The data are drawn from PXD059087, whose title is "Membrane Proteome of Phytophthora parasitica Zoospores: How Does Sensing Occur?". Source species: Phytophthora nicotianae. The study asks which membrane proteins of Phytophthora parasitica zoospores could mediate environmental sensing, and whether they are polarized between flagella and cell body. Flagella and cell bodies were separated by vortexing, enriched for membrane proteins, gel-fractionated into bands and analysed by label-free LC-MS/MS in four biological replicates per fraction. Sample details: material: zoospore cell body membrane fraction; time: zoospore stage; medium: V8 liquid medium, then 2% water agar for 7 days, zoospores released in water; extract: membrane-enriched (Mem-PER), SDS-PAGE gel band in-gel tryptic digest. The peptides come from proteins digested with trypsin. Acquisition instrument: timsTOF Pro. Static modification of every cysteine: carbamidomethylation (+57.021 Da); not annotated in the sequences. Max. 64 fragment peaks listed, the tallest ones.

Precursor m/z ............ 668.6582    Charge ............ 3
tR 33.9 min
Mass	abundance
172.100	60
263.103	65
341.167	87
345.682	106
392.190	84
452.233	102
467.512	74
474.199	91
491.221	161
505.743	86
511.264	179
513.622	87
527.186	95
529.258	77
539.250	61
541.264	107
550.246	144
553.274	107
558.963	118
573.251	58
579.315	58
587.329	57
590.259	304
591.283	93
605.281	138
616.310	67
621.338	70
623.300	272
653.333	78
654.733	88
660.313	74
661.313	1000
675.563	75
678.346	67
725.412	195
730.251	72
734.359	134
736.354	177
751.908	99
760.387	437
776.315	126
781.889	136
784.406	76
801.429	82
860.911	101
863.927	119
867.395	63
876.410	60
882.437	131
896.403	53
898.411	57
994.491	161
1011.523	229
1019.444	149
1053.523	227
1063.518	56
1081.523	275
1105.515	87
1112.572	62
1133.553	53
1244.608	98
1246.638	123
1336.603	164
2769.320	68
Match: FDYILTEQAYVAVDDNK (good)
Modified residues: none | Calculated mass: 2002.9524 Da | Precursor mass error: +0.2 ppm | Neutral mass: 2002.953 Da
Annotated peaks:
263.103  b2
539.250  b4
573.251  y5-NH3
661.313  y6
760.387  y7
882.437  b7
994.491  y9
1053.523  a9
1063.518  b9-H2O
1081.523  b9
1105.515  y10-NH3
1244.608  b10